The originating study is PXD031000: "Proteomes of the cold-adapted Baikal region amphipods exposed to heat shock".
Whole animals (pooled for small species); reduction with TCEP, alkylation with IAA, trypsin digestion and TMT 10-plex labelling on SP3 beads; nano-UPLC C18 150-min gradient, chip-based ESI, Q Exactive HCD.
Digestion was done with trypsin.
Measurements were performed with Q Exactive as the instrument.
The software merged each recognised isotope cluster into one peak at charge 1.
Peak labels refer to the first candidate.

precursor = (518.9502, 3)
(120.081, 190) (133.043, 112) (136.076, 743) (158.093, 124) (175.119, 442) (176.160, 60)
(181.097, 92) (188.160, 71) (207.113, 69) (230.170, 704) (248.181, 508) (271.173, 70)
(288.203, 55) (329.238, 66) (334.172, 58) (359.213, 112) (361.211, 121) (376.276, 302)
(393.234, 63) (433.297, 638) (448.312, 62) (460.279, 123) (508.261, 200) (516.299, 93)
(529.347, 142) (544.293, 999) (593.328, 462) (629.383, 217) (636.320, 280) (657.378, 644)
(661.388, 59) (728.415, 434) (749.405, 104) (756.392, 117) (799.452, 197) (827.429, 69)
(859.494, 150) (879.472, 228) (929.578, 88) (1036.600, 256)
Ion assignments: {"y1 +K[+229.1629]": 376.276, "y2 +G": 433.297, "y3 +C[+57.0215]": 593.328, "y4 +Y": 756.392, "y5 +A": 827.429, "b1 +[+229.1629]-E": 359.213, "b3 +AN": 544.293, "b4 +L": 657.378, "b5 +A": 728.415, "b6 +A": 799.452, "a3": 516.299, "a4": 629.383, "imm C(cam)": 133.043, "imm Y": 136.076, "tag ion": 230.170}
ID: [+229.1629]-EANLAAYC[+57.0215]GK[+229.1629] [firm, 99%]
Modifications: a TMT 6/10/11-plex tag on the N-terminus, carbamidomethylation on C8 and a TMT 6/10/11-plex tag on K10
Explained intensity: 61%
Bonds covered: 8 of 9
Neutral mass: 1553.829 Da